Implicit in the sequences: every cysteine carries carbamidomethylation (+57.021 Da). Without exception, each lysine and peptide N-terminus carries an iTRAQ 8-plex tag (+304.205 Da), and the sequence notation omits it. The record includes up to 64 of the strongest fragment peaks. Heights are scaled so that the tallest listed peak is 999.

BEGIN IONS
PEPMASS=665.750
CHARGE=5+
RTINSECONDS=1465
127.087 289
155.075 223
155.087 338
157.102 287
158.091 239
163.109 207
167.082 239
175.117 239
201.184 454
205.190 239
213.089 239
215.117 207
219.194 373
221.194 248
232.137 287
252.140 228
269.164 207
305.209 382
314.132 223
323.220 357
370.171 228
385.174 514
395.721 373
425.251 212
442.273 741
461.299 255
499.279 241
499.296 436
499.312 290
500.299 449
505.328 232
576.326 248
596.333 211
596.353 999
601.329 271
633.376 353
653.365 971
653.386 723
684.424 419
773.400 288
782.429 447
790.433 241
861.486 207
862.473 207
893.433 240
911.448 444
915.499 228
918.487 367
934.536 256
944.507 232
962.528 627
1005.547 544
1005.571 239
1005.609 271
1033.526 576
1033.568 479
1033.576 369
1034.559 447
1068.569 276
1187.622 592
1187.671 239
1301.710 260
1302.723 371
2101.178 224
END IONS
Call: DRVDATAPGPKPTADPSEEEGPGPLGR, 99%
Molecular formula: C128[13C]14H230N40[15N]2O49; Calculated mass: 3323.7207 Da; Cleavages seen: 14 of 26; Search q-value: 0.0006; Protein's organism: Felis catus; Residues the ladder does not order: D1-D4, P8-G9, P10-D15, P16-E18, P24-L25
Matched peaks: 158.091: y1-NH3; 175.117: y1; 215.117: y2-NH3; 232.137: y2; 305.209: intact tag; 314.132: internal PSE; 395.721: b4++; 425.251: y4-NH3; 442.273: y4; 499.296: y5; 596.353: y6; 653.365: y7; 773.400: b4-NH3; 782.429: y8; 790.433: b4; 861.486: b5; 893.433: y9-H2O; 911.448: y9; 944.507: b6-H2O; 962.528: b6; 1033.568: b7; 1187.622: b9; 2101.178: b15

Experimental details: Species: Felis catus. The sample: time: 7 days post-infection. Protease used: trypsin. Instrument for these spectra: TripleTOF 5600.